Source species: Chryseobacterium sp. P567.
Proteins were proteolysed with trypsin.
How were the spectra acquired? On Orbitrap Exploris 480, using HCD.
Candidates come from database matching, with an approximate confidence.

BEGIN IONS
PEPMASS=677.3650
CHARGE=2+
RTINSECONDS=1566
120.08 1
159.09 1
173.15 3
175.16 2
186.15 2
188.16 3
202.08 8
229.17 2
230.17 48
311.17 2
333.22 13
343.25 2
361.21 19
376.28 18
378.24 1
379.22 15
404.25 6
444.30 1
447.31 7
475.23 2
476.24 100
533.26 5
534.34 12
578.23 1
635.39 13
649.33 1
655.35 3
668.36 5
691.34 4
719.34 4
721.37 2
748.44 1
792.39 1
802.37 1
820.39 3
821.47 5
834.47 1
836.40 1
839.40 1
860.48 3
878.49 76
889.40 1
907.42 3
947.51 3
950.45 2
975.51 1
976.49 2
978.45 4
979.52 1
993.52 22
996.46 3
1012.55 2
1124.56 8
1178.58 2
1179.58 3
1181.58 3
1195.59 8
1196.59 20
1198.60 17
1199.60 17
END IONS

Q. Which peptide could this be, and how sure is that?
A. (tmt)-MN(deam)GWTSAK(tmt) (0.99)

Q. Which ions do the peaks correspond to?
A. Imm-W = 159.09, whole tag = 230.17, a1 = 333.22, b1 = 361.21, y1 = 376.28, y2 = 447.31, b2 = 476.24, b3 = 533.26, y3 = 534.34, y4 = 635.39, prec-H2O++ = 668.36, a4 = 691.34, b4 = 719.34, a5 = 792.39, b5-H2O = 802.37, b5 = 820.39, y5 = 821.47, y6-H2O = 860.48, y6 = 878.49, b6-H2O = 889.40, b6 = 907.42, a7 = 950.45, y7-H2O = 975.51, y7-NH3 = 976.49, b7 = 978.45, y7 = 993.52

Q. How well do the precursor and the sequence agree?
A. Expected m/z 677.3655; deviation -0.7 ppm.

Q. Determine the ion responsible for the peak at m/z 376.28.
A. The m/z 376.28 peak is y1, meaning the last residue (K), charge 1+.